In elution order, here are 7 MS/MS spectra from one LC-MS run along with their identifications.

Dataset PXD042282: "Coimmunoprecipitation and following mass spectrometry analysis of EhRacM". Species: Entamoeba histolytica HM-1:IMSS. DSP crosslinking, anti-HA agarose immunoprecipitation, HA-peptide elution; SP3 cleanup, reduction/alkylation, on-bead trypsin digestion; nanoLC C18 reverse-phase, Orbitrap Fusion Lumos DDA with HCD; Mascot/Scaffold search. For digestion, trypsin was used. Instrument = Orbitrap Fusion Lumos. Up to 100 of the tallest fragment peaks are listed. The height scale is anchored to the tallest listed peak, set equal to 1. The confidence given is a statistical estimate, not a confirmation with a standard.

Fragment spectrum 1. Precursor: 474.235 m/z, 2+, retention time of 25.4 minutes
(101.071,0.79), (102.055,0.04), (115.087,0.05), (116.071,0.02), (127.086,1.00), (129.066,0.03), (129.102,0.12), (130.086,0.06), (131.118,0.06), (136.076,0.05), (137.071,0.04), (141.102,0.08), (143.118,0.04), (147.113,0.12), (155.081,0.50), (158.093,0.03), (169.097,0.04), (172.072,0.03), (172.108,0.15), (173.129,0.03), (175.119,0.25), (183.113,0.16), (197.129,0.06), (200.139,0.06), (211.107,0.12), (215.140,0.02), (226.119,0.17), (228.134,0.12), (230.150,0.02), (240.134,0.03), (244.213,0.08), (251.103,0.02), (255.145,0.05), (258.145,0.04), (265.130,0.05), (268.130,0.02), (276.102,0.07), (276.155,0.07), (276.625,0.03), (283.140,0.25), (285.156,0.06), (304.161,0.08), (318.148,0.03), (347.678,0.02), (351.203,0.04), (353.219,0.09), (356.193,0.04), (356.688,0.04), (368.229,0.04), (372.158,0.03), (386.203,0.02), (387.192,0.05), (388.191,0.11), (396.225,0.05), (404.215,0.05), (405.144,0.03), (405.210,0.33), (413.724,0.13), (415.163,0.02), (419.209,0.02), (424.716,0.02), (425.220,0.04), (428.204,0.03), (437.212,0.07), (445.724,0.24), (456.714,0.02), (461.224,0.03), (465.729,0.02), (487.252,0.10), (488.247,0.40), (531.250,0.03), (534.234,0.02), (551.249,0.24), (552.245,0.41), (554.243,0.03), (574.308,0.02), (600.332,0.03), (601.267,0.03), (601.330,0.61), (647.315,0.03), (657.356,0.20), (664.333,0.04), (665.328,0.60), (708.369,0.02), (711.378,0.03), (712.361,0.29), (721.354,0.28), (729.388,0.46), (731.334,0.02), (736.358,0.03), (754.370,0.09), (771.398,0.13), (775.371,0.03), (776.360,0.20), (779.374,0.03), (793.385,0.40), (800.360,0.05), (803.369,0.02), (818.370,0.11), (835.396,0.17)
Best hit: GPQLM[Oxidation]TER
Probability: 0.99
PTMs: oxidation on M5
Backbone bonds with an ion: 7 of 7
Residues whose order the peaks leave open: none
Peaks accounted for: 101.071 -> imm Q | 102.055 -> imm E | 127.086 -> a2+ | 137.071 -> b2-H2O+ | 155.081 -> b2+ | 158.093 -> y1-NH3+ | 175.119 -> y1+ | 226.119 -> int(PQ) | 255.145 -> a3+ | 265.130 -> b3-H2O+ | 276.625 -> y4++ | 283.140 -> b3+ | 304.161 -> y2+ | 368.229 -> a4+ | 388.191 -> y6-H2O++ | 396.225 -> b4+ | 405.210 -> y3+ | 413.724 -> y7-CH4SO++ | 437.212 -> y7-NH3++ | 445.724 -> y7++ | 488.247 -> y4-CH4SO+ | 534.234 -> y4-H2O+ | 552.245 -> y4+ | 601.330 -> y5-CH4SO+ | 647.315 -> y5-H2O+ | 665.328 -> y5+ | 729.388 -> y6-CH4SO+ | 775.371 -> y6-H2O+ | 776.360 -> y6-NH3+ | 793.385 -> y6+

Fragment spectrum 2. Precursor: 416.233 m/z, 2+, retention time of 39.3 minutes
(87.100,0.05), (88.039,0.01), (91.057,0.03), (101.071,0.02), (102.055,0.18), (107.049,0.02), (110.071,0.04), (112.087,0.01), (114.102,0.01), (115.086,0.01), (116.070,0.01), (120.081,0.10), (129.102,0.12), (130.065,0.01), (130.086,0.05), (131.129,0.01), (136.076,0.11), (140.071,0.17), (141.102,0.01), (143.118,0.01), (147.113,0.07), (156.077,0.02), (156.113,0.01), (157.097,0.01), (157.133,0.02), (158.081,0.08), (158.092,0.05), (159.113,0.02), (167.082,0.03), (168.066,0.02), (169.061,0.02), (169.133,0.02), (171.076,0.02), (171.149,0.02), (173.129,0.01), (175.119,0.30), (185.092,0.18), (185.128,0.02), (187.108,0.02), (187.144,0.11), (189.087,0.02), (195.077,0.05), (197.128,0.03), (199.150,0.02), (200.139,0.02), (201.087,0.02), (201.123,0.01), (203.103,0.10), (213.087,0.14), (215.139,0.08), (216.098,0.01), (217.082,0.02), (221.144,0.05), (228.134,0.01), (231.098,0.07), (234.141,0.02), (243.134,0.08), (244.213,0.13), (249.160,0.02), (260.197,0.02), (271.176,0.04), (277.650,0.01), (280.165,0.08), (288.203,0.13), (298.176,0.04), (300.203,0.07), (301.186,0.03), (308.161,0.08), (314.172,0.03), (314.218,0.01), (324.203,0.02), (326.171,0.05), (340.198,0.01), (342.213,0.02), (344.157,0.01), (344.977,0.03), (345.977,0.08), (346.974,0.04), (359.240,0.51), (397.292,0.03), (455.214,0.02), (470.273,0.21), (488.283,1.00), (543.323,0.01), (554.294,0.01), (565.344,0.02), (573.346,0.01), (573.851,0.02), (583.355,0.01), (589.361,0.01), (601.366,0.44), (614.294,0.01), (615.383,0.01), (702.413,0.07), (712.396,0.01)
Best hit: ETIEALR
Probability: 0.99
PTMs: none
Backbone bonds with an ion: 6 of 6
Residues whose order the peaks leave open: none
Peaks accounted for: 102.055 -> a1+ | 112.087 -> imm R-NH3 | 157.133 -> int(AL-CO) | 158.092 -> y1-NH3+ | 175.119 -> y1+ | 185.128 -> int(AL) | 187.144 -> int(TI-CO) | 197.128 -> int(TI-H2O) | 201.087 -> int(EA) | 203.103 -> a2+ | 213.087 -> b2-H2O+ | 215.139 -> int(TI) | 231.098 -> b2+ | 243.134 -> int(IE) | 271.176 -> y2-NH3+ | 288.203 -> y2+ | 301.186 -> y5++ | 314.172 -> int(IEA) | 326.171 -> b3-H2O+ | 342.213 -> y3-NH3+ | 359.240 -> y3+ | 455.214 -> b4-H2O+ | 470.273 -> y4-H2O+ | 488.283 -> y4+ | 583.355 -> y5-H2O+ | 601.366 -> y5+ | 702.413 -> y6+

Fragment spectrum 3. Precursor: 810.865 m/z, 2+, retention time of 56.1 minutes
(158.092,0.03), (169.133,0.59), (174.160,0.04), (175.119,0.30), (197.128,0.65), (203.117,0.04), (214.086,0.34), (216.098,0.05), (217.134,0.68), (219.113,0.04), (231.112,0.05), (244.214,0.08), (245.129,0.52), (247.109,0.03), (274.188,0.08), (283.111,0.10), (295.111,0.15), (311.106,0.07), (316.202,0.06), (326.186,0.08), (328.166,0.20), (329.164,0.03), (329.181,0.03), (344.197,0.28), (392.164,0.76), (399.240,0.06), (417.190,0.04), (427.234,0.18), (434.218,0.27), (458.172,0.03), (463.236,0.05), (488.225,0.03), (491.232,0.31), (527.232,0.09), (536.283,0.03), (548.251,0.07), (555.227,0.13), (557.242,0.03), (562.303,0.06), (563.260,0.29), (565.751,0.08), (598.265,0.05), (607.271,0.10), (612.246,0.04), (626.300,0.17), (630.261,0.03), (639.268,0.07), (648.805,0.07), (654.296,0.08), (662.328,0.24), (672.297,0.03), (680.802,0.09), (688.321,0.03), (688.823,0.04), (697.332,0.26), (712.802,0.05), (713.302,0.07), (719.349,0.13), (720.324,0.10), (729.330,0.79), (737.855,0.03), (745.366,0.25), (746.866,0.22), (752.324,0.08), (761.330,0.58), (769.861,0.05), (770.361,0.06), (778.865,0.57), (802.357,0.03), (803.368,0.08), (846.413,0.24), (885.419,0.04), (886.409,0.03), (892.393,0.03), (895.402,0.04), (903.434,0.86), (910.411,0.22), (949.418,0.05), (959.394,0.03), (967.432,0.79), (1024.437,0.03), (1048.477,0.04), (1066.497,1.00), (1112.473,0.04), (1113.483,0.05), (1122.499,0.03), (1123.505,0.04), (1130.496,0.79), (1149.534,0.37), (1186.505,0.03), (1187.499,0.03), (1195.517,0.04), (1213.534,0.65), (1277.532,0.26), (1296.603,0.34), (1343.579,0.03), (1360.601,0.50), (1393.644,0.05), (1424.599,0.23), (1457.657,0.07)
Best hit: VPFM[Oxidation]YGTM[Oxidation]VEC[Carbamidomethyl]VR
Probability: 0.99
PTMs: oxidation on M4, oxidation on M8 and carbamidomethylation on C11
Backbone bonds with an ion: 11 of 12
Residues whose order the peaks leave open: T7-M8
Peaks accounted for: 158.092 -> y1-NH3+ | 169.133 -> a2+ | 175.119 -> y1+ | 197.128 -> b2+ | 274.188 -> y2+ | 316.202 -> a3+ | 326.186 -> b3-H2O+ | 344.197 -> b3+ | 392.164 -> int(PFM[Oxidation]) | 417.190 -> y3-NH3+ | 427.234 -> b4-CH4SO+ | 434.218 -> y3+ | 458.172 -> int(FM[Oxidation]Y) | 463.236 -> a4+ | 491.232 -> b4+ | 555.227 -> int(PFM[Oxidation]Y) | 557.242 -> y9-NH3++ | 563.260 -> y4+ | 565.751 -> y9++ | 607.271 -> y10-CH4SO++ | 612.246 -> int(PFM[Oxidation]YG) | 626.300 -> a5+ | 630.261 -> y10-H2O++ | 639.268 -> y10++ | 654.296 -> b5+ | 662.328 -> y5+ | 680.802 -> y11-CH4SO++ | 712.802 -> y11++ | 713.302 -> y11++ isotope | 729.330 -> y12-CH4SO++ | 745.366 -> y6-CH4SO+ | 752.324 -> y12-H2O++ | 761.330 -> y12++ | 778.865 -> prec-CH4SO++ | 802.357 -> prec-NH3++ | 846.413 -> y7-CH4SO+ | 892.393 -> y7-H2O+ | 895.402 -> b8-CH4SO+ | 903.434 -> y8-CH4SO+ | 910.411 -> y7+ | 949.418 -> y8-H2O+ | 959.394 -> b8+ | 967.432 -> y8+ | 1066.497 -> y9-CH4SO+ | 1123.505 -> b10-CH4SO+ | 1130.496 -> y9+ | 1187.499 -> b10+ | 1213.534 -> y10-CH4SO+ | 1277.532 -> y10+ | 1360.601 -> y11-CH4SO+ | 1424.599 -> y11+ | 1457.657 -> y12-CH4SO+

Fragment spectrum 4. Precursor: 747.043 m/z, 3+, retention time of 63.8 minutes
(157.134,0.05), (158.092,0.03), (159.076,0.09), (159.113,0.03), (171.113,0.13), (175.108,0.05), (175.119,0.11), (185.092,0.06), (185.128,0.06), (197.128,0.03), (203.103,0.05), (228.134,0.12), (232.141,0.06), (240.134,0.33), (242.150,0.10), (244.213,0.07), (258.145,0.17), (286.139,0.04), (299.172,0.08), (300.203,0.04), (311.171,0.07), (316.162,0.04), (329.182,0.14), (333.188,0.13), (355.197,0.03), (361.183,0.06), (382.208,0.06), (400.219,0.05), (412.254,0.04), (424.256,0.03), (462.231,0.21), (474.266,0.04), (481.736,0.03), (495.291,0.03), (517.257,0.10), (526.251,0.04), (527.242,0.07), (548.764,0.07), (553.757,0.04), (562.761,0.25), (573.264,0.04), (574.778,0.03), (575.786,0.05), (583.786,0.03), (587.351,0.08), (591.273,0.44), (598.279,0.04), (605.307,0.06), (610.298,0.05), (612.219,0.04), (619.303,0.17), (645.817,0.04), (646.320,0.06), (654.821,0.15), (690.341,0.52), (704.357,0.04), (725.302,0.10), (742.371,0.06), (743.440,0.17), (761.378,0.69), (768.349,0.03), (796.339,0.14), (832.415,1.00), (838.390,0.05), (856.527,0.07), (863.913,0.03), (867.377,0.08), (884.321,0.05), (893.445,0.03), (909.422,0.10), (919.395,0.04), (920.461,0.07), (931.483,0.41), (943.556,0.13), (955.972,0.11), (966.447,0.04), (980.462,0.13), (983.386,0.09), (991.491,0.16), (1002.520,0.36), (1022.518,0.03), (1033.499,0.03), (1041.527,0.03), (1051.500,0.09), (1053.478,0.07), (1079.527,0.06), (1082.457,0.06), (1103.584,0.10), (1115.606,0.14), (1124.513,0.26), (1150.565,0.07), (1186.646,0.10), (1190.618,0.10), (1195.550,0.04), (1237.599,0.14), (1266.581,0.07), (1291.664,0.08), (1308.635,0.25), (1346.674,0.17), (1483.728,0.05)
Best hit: ASVAALDQHC[Carbamidomethyl]ALAVAAVEETGR
Probability: 0.99
PTMs: carbamidomethylation on C10
Backbone bonds with an ion: 19 of 21
Residues whose order the peaks leave open: A1-S2, D7-Q8
Peaks accounted for: 157.134 -> int(AL-CO) | 158.092 -> y1-NH3+ | 159.076 -> b2+ | 171.113 -> int(VA) | 175.119 -> y1+ | 185.128 -> int(AL) | 232.141 -> y2+ | 240.134 -> b3-H2O+ | 242.150 -> int(VAA) | 258.145 -> b3+ | 311.171 -> b4-H2O+ | 316.162 -> y3-NH3+ | 329.182 -> b4+ | 333.188 -> y3+ | 382.208 -> b5-H2O+ | 400.219 -> b5+ | 462.231 -> y4+ | 495.291 -> b6-H2O+ | 527.242 -> b10++ | 553.757 -> b11-H2O++ | 562.761 -> b11++ | 573.264 -> y5-H2O+ | 591.273 -> y5+ | 610.298 -> b12-H2O++ | 619.303 -> b12++ | 645.817 -> b13-H2O++ | 646.320 -> b13-H2O++ isotope | 654.821 -> b13++ | 690.341 -> y6+ | 704.357 -> b14++ | 742.371 -> y14++ | 761.378 -> y7+ | 832.415 -> y8+ | 863.913 -> y16++ | 893.445 -> b9+ | 920.461 -> y17++ | 931.483 -> y9+ | 955.972 -> y18++ | 991.491 -> y19++ | 1002.520 -> y10+ | 1053.478 -> b10+ | 1115.606 -> y11+ | 1124.513 -> b11+ | 1186.646 -> y12+ | 1237.599 -> b12+ | 1308.635 -> b13+ | 1346.674 -> y13+ | 1483.728 -> y14+

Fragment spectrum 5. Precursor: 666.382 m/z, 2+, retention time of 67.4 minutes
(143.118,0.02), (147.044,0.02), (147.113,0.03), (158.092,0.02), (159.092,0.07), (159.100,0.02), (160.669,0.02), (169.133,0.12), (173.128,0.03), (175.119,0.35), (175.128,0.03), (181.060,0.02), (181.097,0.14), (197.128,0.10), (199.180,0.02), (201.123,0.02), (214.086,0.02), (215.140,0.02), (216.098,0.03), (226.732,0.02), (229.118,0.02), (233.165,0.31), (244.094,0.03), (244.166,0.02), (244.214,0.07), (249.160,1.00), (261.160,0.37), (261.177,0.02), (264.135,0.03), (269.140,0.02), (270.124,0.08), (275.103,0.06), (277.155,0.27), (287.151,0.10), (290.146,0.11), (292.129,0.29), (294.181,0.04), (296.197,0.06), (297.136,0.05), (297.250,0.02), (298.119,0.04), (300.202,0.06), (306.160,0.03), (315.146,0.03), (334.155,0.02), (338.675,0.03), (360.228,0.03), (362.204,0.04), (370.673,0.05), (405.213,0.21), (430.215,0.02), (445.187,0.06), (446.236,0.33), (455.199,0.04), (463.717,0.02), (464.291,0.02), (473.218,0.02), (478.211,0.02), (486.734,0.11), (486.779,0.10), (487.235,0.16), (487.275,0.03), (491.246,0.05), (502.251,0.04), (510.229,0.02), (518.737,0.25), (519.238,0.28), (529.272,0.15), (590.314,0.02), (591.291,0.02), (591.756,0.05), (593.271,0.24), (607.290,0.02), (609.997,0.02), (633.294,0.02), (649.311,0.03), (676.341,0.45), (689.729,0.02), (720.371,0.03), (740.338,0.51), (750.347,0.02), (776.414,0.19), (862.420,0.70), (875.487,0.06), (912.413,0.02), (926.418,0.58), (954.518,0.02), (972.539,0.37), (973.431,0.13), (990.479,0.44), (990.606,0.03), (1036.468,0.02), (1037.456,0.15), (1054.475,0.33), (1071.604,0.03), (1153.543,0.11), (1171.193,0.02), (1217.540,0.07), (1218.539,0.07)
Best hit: LFVPVVSVENTK
Probability: 0.90
PTMs: none
Backbone bonds with an ion: 8 of 11
Residues whose order the peaks leave open: L1-F2, V6-S7, N10-T11
Peaks accounted for: 147.113 -> y1+ | 233.165 -> a2+ | 261.160 -> b2+ | 360.228 -> b3+ | 362.204 -> y3+ | 491.246 -> y4+ | 590.314 -> y5+ | 776.414 -> y7+ | 875.487 -> y8+ | 954.518 -> y9-H2O+ | 972.539 -> y9+ | 1071.604 -> y10+
Probable second peptide in the scan: IYQWFM[Oxidation]GVDR, 2+, precursor 665.82. Ions: 175.119 -> y1+ | 277.155 -> b2+ | 290.146 -> y2+ | 405.213 -> b3+ | 446.236 -> y4+ | 591.291 -> b4+ | 593.271 -> y5+ | 740.338 -> y6+ | 926.418 -> y7+ | 1054.475 -> y8+ | 1217.540 -> y9+

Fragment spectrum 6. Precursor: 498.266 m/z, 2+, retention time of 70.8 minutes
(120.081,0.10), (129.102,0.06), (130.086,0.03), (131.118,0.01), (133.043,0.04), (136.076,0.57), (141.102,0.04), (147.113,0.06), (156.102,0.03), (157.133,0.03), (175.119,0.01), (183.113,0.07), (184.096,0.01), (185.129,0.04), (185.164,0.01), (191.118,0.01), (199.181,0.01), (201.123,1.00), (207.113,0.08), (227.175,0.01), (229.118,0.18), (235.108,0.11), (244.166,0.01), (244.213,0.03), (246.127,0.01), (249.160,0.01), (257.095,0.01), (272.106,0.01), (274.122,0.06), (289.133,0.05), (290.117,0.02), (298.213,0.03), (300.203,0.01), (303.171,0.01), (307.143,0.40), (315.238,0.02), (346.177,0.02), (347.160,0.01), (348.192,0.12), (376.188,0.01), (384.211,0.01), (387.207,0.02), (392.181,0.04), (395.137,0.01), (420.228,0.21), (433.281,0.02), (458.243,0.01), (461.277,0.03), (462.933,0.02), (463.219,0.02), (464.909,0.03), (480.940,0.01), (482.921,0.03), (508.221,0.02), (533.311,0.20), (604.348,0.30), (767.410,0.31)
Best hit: DLYALLC[Carbamidomethyl]K
Probability: 0.99
PTMs: carbamidomethylation on C7
Backbone bonds with an ion: 6 of 7
Residues whose order the peaks leave open: D1-L2
Peaks accounted for: 129.102 -> y1-H2O+ | 130.086 -> y1-NH3+ | 133.043 -> imm C(cam) | 136.076 -> imm Y | 147.113 -> y1+ | 157.133 -> int(AL-CO) | 185.129 -> int(AL) | 199.181 -> int(LL-CO) | 201.123 -> a2+ | 207.113 -> int(YA-CO) | 227.175 -> int(LL) | 229.118 -> b2+ | 235.108 -> int(YA) | 246.127 -> int(LC[Carbamidomethyl]-CO) | 274.122 -> int(LC[Carbamidomethyl]) | 289.133 -> y2-H2O+ | 290.117 -> y2-NH3+ | 298.213 -> int(ALL) | 307.143 -> y2+ | 348.192 -> int(LYA) | 384.211 -> y6++ | 387.207 -> int(LLC[Carbamidomethyl]) | 392.181 -> b3+ | 420.228 -> y3+ | 458.243 -> int(ALLC[Carbamidomethyl]) | 461.277 -> int(LYAL) | 463.219 -> b4+ | 533.311 -> y4+ | 604.348 -> y5+ | 767.410 -> y6+

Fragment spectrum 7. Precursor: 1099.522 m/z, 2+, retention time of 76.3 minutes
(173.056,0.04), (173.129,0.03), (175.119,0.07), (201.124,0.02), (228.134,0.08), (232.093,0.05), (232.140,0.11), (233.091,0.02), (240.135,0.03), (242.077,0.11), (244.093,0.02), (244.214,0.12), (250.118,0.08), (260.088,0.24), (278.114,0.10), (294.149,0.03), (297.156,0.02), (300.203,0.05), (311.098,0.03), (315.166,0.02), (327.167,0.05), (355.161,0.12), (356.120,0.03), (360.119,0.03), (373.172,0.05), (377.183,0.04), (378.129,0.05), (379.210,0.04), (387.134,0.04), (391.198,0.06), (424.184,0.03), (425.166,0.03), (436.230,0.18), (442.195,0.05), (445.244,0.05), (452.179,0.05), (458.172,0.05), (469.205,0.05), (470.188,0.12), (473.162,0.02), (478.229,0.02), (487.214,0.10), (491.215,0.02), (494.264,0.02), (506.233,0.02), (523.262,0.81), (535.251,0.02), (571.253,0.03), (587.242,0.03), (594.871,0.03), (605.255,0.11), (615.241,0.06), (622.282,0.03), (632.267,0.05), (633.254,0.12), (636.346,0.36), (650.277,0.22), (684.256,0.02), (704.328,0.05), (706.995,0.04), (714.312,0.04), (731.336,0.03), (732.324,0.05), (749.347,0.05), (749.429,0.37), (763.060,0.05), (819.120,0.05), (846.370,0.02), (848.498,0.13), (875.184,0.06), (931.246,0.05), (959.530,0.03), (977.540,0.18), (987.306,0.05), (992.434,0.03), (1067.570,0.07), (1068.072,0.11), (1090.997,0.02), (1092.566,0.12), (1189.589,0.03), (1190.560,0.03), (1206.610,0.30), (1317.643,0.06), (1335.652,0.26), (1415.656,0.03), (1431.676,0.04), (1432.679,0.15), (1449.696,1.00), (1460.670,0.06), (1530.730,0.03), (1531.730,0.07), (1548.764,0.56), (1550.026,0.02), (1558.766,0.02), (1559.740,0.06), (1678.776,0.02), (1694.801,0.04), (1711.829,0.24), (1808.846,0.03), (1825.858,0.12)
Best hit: DGSLNYVNENDEVLISGFGR
Probability: 0.99
PTMs: none
Backbone bonds with an ion: 18 of 19
Residues whose order the peaks leave open: D1-G2
Peaks accounted for: 173.056 -> b2+ | 173.129 -> int(SL-CO) | 175.119 -> y1+ | 201.124 -> int(SL) | 228.134 -> int(LN) | 232.093 -> a3+ | 232.140 -> y2+ | 242.077 -> b3-H2O+ | 244.093 -> int(NE) | 250.118 -> int(NY-CO) | 260.088 -> b3+ | 278.114 -> int(NY) | 297.156 -> int(SLN-H2O) | 315.166 -> int(SLN) | 355.161 -> b4-H2O+ | 373.172 -> b4+ | 377.183 -> int(NYV) | 379.210 -> y3+ | 391.198 -> int(LNY) | 436.230 -> y4+ | 469.205 -> b5-H2O+ | 470.188 -> b5-NH3+ | 473.162 -> int(NEND) | 478.229 -> int(SLNY) | 487.214 -> b5+ | 506.233 -> y5-NH3+ | 523.262 -> y5+ | 622.282 -> a6+ | 632.267 -> b6-H2O+ | 633.254 -> b6-NH3+ | 636.346 -> y6+ | 650.277 -> b6+ | 731.336 -> b7-H2O+ | 732.324 -> b7-NH3+ | 749.347 -> b7+ | 749.429 -> y7+ | 846.370 -> b8-NH3+ | 848.498 -> y8+ | 959.530 -> y9-H2O+ | 977.540 -> y9+ | 992.434 -> b9+ | 1092.566 -> y10+ | 1189.589 -> y11-NH3+ | 1206.610 -> y11+ | 1317.643 -> y12-H2O+ | 1335.652 -> y12+ | 1431.676 -> y13-H2O+ | 1432.679 -> y13-NH3+ | 1449.696 -> y13+ | 1531.730 -> y14-NH3+ | 1548.764 -> y14+ | 1694.801 -> y15-NH3+ | 1711.829 -> y15+ | 1808.846 -> y16-NH3+ | 1825.858 -> y16+